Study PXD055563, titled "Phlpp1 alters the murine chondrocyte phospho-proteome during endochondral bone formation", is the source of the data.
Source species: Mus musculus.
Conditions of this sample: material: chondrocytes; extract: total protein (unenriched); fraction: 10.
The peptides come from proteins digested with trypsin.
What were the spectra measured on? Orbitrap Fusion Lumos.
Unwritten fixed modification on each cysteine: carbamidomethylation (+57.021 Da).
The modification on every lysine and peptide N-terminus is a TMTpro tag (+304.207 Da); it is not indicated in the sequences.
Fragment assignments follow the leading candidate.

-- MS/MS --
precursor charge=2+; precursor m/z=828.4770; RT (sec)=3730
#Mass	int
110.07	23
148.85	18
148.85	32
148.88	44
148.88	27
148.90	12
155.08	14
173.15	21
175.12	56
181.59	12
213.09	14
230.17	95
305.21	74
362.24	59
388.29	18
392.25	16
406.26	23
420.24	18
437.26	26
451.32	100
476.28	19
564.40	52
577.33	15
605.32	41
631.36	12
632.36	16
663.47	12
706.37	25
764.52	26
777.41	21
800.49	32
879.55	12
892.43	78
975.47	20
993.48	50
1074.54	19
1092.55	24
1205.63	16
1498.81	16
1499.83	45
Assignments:
305.21	intact tag
362.24	b1
451.32	y1
476.28	b2
564.40	y2
577.33	a3
605.32	b3
663.47	y3
706.37	b4
764.52	y4
777.41	b5
879.55	y5
892.43	b6
975.47	b7-H2O
993.48	b7
1074.54	b8-H2O
1092.55	b8
1205.63	b9
Peptide: GNETADTVLK - 0.99
Modified residues: only the fixed ones; Formula: C59[13C]14H124N14[15N]4O24; Monoisotopic mass: 1654.9387 Da; Error: +0.5 ppm; Bonds covered: 9 of 9; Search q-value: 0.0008; Protein: Prefoldin subunit 3 (Vbp1, P61759); Precursor neutral mass: 1654.939 Da; Specificity: one end was not made by the enzyme